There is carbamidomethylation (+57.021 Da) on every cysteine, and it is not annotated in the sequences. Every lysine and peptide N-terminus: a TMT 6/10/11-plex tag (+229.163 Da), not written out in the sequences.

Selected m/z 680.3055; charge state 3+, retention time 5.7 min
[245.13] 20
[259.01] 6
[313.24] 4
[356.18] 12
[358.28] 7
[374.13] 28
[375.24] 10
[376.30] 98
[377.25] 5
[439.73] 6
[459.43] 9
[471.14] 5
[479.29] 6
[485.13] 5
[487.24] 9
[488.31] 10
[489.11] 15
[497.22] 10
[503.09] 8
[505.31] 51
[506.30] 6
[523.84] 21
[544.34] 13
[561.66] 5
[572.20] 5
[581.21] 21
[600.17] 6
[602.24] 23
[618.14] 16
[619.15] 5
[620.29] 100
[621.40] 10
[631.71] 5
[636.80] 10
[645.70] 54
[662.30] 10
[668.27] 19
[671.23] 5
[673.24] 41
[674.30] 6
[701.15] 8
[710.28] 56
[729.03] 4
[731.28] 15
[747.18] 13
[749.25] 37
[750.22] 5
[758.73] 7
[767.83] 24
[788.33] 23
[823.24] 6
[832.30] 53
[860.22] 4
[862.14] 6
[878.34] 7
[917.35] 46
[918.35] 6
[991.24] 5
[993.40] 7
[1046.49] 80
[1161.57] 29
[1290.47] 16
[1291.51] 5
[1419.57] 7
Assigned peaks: 376.30 = y1 +K, 505.31 = y2 +E, 620.29 = y3 +D, 749.25 = y4 +E, 878.34 = y5 +E, 439.73 = y5 2+, 993.40 = y6 +D, 497.22 = y6 2+, 561.66 = y7 2+ +E, 544.34 = b3 +QDA, 673.24 = b4 +E, 788.33 = b5 +D, 917.35 = b6 +E, 459.43 = b6 2+, 1046.49 = b7 +E, 523.84 = b7 2+, 1161.57 = b8 +D, 581.21 = b8 2+, 1290.47 = b9 +E, 645.70 = b9 2+, 1419.57 = b10 +E, 710.28 = b10 2+, 767.83 = b11 2+ +D, 832.30 = b12 2+ +E, 487.24 = y2-H2O, 602.24 = y3-H2O, 731.28 = y4-H2O, 572.20 = b8-H2O 2+, 636.80 = b9-H2O 2+, 701.15 = b10-H2O 2+, 758.73 = b11-H2O 2+, 823.24 = b12-H2O 2+, 488.31 = y2-NH3 or y6-H2O 2+, 377.25 = y1 13C, 506.30 = y2 13C, 621.40 = y3 13C, 674.30 = b4 13C, 750.22 = y4 13C, 918.35 = b6 13C, 1291.51 = b9 13C
Shortlist: {"QDAEDEEDEEDEK": 0.99}
Theoretical neutral mass: 2037.8904 Da
Error: +2.1 ppm
Explained intensity: 81%
Bond coverage: 10 of 12
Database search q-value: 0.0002
Taxon: Mus musculus
Neutral mass: 2037.895 Da
Order taken from the database: Q1-A3

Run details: This sample is of Mus musculus origin. Recorded for this sample: material: liver; strain: Collaborative Cross inbred strains (mixed); mixed: 10 Collaborative Cross mice of both sexes plus pooled reference channel. Proteolysis: trypsin. Instrument and fragmentation method: Orbitrap Fusion Lumos, CID. Fragment m/z values are accurate only to about 0.5.